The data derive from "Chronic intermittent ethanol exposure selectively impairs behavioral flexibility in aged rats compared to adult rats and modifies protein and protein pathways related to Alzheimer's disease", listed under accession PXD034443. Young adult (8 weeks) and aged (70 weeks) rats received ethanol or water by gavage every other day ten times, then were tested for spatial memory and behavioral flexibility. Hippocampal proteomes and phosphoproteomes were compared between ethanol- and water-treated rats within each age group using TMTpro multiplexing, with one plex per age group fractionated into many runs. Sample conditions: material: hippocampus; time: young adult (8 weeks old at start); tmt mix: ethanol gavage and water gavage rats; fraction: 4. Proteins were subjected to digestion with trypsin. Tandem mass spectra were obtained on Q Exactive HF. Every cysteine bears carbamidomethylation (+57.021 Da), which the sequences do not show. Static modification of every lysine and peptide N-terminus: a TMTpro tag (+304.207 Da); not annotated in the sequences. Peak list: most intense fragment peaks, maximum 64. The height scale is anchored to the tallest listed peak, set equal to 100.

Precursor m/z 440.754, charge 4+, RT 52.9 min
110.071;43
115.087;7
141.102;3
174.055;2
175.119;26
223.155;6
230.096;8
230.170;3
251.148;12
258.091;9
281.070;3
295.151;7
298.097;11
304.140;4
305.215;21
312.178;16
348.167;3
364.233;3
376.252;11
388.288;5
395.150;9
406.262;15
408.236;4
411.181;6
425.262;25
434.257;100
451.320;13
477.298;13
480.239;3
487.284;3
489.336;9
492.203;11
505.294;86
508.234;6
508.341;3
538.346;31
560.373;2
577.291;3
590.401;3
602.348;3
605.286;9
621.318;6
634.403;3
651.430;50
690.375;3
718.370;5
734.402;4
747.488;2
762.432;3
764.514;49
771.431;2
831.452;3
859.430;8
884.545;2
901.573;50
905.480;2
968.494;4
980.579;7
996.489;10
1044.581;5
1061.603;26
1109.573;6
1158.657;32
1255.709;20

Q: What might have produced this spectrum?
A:
  EAPPCHLLIIHR (prob. 0.99)

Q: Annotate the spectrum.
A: 110.071 [imm(H)], 175.119 [y1+], 223.155 [int(HL-CO)], 230.096 [int(PC-CO)], 251.148 [int(HL)], 258.091 [int(PC)], 295.151 [y2-NH3+], 298.097 [int(CH)], 305.215 [intact tag], 312.178 [y2+], 364.233 [int(HLL)], 395.150 [int(PCH)], 406.262 [a1+], 408.236 [y3-NH3+], 411.181 [int(CHL)], 425.262 [y3+], 434.257 [b1+], 477.298 [a2+], 487.284 [b2-H2O+], 492.203 [int(PPCH)], 505.294 [b2+], 508.234 [int(PCHL)], 538.346 [y4+], 602.348 [b3+], 605.286 [int(PPCHL)], 621.318 [int(PCHLL)], 634.403 [y5-NH3+], 651.430 [y5+], 718.370 [int(PPCHLL)], 734.402 [int(PCHLLI)], 747.488 [y6-NH3+], 764.514 [y6+], 859.430 [b5+], 884.545 [y7-NH3+], 901.573 [y7+], 968.494 [a6+], 996.489 [b6+], 1044.581 [y8-NH3+], 1061.603 [y8+], 1109.573 [b7+], 1158.657 [y9+], 1255.709 [y10+]